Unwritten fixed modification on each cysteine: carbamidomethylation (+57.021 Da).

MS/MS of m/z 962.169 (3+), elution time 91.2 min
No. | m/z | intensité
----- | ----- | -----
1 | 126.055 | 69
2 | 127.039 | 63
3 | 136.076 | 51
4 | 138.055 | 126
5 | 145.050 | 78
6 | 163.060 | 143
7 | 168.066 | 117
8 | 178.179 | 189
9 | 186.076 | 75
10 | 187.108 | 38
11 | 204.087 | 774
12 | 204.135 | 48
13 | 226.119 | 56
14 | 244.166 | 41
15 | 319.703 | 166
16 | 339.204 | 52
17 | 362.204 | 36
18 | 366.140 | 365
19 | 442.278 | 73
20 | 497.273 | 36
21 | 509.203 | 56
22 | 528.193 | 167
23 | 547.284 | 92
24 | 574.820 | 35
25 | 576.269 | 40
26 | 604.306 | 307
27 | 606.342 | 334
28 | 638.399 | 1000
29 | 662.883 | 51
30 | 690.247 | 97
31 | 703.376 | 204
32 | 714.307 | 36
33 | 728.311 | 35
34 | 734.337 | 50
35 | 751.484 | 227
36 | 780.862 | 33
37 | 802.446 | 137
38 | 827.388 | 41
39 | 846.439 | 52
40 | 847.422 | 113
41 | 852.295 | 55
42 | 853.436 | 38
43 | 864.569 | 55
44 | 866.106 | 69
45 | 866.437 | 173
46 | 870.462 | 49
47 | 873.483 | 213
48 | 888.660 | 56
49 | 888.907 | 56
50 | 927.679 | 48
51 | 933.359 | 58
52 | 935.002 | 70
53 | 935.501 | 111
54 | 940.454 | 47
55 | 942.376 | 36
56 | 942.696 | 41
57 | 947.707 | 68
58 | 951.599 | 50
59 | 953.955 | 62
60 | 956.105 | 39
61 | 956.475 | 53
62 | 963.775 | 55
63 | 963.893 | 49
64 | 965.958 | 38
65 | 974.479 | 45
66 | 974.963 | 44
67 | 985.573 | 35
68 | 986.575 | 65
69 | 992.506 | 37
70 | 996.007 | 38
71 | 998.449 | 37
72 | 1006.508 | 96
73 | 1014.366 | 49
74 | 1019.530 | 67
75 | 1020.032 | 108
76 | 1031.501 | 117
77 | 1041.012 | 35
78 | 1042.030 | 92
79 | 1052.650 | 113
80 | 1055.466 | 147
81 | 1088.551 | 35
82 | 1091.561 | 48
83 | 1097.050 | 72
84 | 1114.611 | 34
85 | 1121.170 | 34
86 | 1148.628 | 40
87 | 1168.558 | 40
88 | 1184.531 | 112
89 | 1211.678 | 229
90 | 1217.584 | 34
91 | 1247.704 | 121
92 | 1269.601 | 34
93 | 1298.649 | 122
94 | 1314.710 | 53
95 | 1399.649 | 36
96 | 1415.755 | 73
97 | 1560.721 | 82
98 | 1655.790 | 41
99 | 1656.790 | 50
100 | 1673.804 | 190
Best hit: LQ[Deamidated]DAFSAIGQNADLDLPQIAVVGGQSAGK [0.90]
Measured neutral mass: 2883.485 Da
Order not fixed by the main ion series: L1-F5, S6-A7, G9-A12, D13-D15, P17-I19, G24-Q25, S26-A27, G28-K29
Identified fragments: y13^2 at 606.342; y7 at 604.306; y13 at 1211.678; y10 at 873.483; y8 at 703.376; b16 at 1673.804; y9 at 802.446; b8 at 847.422; y21^2 13C at 1020.032; y6 at 547.284; b15 at 1560.721; y21^2 at 1019.530; internal LPQ at 339.204; y14^2 at 662.883; b7 at 734.337; b16-17 at 1656.790; y2 at 204.135; b16-18 at 1655.790; b5 at 576.269; y2-17 at 187.108; y4 at 362.204; b12 at 1217.584

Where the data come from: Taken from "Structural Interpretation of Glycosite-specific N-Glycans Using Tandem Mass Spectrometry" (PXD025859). Recorded for this sample: organism: Mus musculus; material: brain; treatment: hexosaminidase. The digest was prepared with trypsin. The measurements used Orbitrap Fusion Lumos as the mass spectrometer and HCD for fragmentation.